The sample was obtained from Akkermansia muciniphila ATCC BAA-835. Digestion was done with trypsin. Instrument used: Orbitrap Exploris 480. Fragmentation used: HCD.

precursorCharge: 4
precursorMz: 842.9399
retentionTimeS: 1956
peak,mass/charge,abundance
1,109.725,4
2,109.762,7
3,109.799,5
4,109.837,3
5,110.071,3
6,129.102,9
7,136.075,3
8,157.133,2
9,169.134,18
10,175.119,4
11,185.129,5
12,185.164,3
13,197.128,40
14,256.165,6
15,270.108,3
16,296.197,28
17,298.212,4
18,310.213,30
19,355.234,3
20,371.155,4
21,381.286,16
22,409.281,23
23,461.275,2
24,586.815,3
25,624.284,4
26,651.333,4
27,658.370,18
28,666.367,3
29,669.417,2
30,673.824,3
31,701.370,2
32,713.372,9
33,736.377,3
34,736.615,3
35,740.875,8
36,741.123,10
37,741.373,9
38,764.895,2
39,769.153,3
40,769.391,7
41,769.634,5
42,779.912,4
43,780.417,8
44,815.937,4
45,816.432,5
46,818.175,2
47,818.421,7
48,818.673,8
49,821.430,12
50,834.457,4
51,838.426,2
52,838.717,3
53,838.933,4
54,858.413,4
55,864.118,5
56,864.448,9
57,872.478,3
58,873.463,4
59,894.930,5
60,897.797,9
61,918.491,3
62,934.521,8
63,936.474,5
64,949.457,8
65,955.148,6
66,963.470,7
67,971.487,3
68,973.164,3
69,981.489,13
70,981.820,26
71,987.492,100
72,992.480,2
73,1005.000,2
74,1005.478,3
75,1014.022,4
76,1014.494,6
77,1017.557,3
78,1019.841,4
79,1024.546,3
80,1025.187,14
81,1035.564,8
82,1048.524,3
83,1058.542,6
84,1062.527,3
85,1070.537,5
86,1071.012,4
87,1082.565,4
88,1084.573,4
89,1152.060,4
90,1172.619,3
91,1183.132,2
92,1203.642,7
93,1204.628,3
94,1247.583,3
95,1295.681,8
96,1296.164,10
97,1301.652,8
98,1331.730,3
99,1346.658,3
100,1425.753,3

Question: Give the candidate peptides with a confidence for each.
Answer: VPVLPGDTPESLHARIQEQEHTLYPAMIAR
Reliability: 99%

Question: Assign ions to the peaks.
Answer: 175.119 [y1 +R], 658.370 [y6], 821.430 [y7 +Y], 934.521 [y8 +L], 1035.564 [y9 +T], 1172.619 [y10 +H], 586.815 [y10^2+], 1301.652 [y11 +E], 651.333 [y11^2+], 1014.022 [y17^2+], 1082.565 [y18^2+ +H], 1295.681 [y22^2+], 864.118 [y22^3+], 897.797 [y23^3+ +T], 955.148 [y25^3+ +GD], 987.492 [y26^3+ +P], 1025.187 [y27^3+ +L], 818.175 [y29^4+ +PV], 197.128 [b2 +VP], 296.197 [b3 +V], 409.281 [b4 +L], 1017.557 [y9-18], 169.134 [a2], 381.286 [a4], 838.426 [p-18^4+], 157.133 [internal IA-28], 185.129 [internal IA], 270.108 [internal PGD], 310.213 [internal PVL], 371.155 [internal PGDT], 110.071 [imm. H], 136.075 [imm. Y], 818.421 [y29^4+ isotope], 818.673 [y29^4+ 2nd isotope], 864.448 [y22^3+ isotope]